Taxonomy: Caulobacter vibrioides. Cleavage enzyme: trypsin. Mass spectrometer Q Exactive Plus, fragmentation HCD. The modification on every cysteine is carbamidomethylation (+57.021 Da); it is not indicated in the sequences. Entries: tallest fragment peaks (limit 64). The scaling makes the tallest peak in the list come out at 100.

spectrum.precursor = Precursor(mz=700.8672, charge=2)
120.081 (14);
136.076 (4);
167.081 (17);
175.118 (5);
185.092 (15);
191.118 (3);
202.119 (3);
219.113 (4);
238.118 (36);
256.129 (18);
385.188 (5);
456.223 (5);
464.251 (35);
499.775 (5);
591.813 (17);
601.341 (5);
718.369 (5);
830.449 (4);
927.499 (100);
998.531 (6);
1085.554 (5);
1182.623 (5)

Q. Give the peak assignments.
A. 175.118 -> y1, 601.341 -> y6, 830.449 -> y9, 927.499 -> y10, 464.251 -> y10²⁺, 998.531 -> y11, 499.775 -> y11²⁺, 1085.554 -> y12, 1182.623 -> y13, 591.813 -> y13²⁺, 219.113 -> b2, 385.188 -> b4-H2O, 456.223 -> b5-H2O, 191.118 -> a2, 167.081 -> PS-H2O internal, 185.092 -> PS internal, 238.118 -> APS-H2O internal, 256.129 -> APS internal, 120.081 -> Imm-F

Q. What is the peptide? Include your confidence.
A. FAPSAPGATGAAVQR (firm, 99%)

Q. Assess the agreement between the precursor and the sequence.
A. Error -0.7 ppm vs. calculated m/z 700.8677.

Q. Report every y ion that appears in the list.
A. y1, y6, y9, y10, y11, y12 and y13.

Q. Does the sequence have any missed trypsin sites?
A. No, none.

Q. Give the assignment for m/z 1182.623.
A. The peak at m/z 1182.623 is the ion y13, which here means the last 13 residues (PSAPGATGAAVQR), charge 1+.